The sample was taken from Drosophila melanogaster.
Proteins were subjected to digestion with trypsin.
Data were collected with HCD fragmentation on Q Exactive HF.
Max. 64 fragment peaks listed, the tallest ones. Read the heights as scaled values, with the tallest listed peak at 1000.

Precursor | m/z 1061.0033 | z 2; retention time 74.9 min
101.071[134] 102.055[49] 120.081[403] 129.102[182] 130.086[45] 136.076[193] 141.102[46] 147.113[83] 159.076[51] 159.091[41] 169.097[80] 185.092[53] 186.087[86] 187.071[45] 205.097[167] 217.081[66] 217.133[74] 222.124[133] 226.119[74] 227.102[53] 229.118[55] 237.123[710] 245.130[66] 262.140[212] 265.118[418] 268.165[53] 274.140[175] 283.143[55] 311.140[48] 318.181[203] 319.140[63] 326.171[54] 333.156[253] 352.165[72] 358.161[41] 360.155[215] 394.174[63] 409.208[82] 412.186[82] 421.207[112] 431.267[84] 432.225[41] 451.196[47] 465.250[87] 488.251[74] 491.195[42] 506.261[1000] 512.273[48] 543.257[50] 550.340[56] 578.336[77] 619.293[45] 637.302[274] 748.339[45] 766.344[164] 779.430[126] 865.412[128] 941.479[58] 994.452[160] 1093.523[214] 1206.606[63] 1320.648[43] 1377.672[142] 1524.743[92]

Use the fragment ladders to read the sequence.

For precursor m/z 1061.0033 and charge 2+: neutral mass 2119.992 Da.

The y ladder begins at 19.018 (water plus a proton) and is read from the C-terminus:
y1 147.113: +128.095 = K
y2 262.140: +115.027 = D
y3 409.208: +147.068 = F
y4 506.261: +97.053 = P
y5 637.302: +131.041 = M
y6 766.344: +129.042 = E
y7 865.412: +99.068 = V
y8 994.452: +129.040 = E
y9 1093.523: +99.071 = V
y10 1206.606: +113.083 = L/I
y11 1320.648: +114.042 = N
y12 1377.672: +57.024 = G
y13 1524.743: +147.071 = F
Whole peptide (MH+) minus the last y ion: 596.26 = residues left unassigned

b ladder from the N-terminus, baseline proton = 1.007:
b2 265.118: +264.111 = perhaps T + Y (order unknown)
b3 412.186: +147.068 = F

b 412.186 plus y 1524.743 differs from the neutral mass plus two protons by 185.08 = perhaps A + N, or G + Q (order unknown)

Result: [264.111]F[185.08]FGNLVEVEMPFDK, incomplete where a mass is shown. Mass does not tell L from I, so L stands for either.

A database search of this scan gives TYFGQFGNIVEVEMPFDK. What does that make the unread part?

- TY: calculated 264.111, observed 264.111
- GQ: calculated 185.080, observed 185.08
Whole peptide: calculated 2119.992 Da, measured 2119.992.

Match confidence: near certain
Peaks accounted for:
- imm. Q, 101.07
- imm. E, 102.06
- imm. F, 120.08
- y1-H2O, 129.10
- y1-NH3, 130.09
- imm. Y, 136.08
- y1, 147.11
- internal-GQ, 186.09
- internal-FG, 205.10
- internal-PF-CO, 217.13
- internal-VE, 229.12
- a2, 237.12
- internal-PF, 245.13
- y2, 262.14
- b2, 265.12
- internal-YF-CO, 283.14
- internal-YF, 311.14
- internal-FGN, 319.14
- internal-FGQ, 333.16
- internal-EVE, 358.16
- internal-VEM, 360.16
- b3-H2O, 394.17
- y3, 409.21
- b3, 412.19
- internal-FGNI, 432.23
- b4-H2O, 451.20
- y4-H2O, 488.25
- internal-MPFD, 491.20
- y4, 506.26
- y5-H2O, 619.29
- y5, 637.30
- y6-H2O, 748.34
- y6, 766.34
- y7, 865.41
- y8, 994.45
- y9, 1093.52
- y10, 1206.61
- y11, 1320.65
- y12, 1377.67
- y13, 1524.74